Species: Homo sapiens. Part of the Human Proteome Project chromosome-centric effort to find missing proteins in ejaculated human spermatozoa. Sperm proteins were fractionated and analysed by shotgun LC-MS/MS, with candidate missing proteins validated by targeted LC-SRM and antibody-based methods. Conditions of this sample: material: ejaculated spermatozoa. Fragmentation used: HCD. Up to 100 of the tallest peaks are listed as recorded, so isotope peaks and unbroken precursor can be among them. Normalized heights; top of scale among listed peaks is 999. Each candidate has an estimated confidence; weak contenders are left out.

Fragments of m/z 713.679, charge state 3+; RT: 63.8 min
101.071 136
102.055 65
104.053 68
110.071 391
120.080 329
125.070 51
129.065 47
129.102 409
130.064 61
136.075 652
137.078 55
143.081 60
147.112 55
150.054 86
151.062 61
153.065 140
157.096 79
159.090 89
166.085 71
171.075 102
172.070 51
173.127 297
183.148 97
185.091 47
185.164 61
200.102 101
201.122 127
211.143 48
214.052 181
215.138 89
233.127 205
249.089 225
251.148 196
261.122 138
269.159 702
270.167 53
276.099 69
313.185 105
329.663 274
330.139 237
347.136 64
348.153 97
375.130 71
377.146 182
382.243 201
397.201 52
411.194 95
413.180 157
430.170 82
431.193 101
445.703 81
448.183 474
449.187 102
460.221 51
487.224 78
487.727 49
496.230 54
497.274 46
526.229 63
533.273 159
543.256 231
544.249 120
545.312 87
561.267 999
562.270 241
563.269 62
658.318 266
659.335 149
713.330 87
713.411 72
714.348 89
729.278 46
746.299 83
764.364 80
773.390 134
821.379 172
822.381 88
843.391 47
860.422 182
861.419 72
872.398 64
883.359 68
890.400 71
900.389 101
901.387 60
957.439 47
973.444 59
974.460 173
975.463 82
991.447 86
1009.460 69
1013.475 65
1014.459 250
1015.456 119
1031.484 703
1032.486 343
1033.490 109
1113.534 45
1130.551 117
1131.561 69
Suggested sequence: TM[+15.9949]QALPYSTVGNSNNYLHL
Est. probability: 99%
Modifications: oxidation on M2
Theoretical neutral mass: 2138.0103 Da
Intensity explained: 72%
Source protein: Complement C3 (C3, P01024)
Protein's organism: Homo sapiens
Observed mass: 2138.015 Da
Stretches of unproven order: T1-M2, S8-T9, N14-Y16, H18-L19
Ion assignments:
  101.071 immonium Q
  104.053 immonium M
  110.071 immonium H
  129.102 internal-VG-28
  136.075 immonium Y
  137.078 immonium Y+i
  157.096 internal-VG
  172.070 internal-GN
  173.127 internal-TV-28
  183.148 internal-LP-28
  185.091 b2-64
  200.102 internal-QA
  201.122 internal-TV
  211.143 internal-LP
  233.127 internal-PY-28
  249.089 b2
  251.148 y2-18
  261.122 internal-PY
  269.159 y2
  276.099 internal-M[+15.9949]Q
  313.185 internal-QAL
  347.136 internal-M[+15.9949]QA
  348.153 internal-PYS
  377.146 b3
  382.243 y3
  430.170 b4-18
  448.183 b4
  449.187 b4+i
  460.221 internal-M[+15.9949]QAL
  533.273 a5
  543.256 b5-18
  561.267 b5
  562.270 b5+i
  563.269 b5+2i
  658.318 b6
  773.390 y6
  821.379 b7
  822.381 b7+i
  843.391 y7-17
  860.422 y7
  861.419 y7+i
  890.400 b8-18
  957.439 y8-17
  974.460 y8
  975.463 y8+i
  991.447 b9-18
  1009.460 b9
  1013.475 y9-18
  1014.459 y9-17
  1015.456 y9-17+i
  1031.484 y9
  1032.486 y9+i
  1033.490 y9+2i
  1113.534 y10-17
  1130.551 y10
  1131.561 y10+i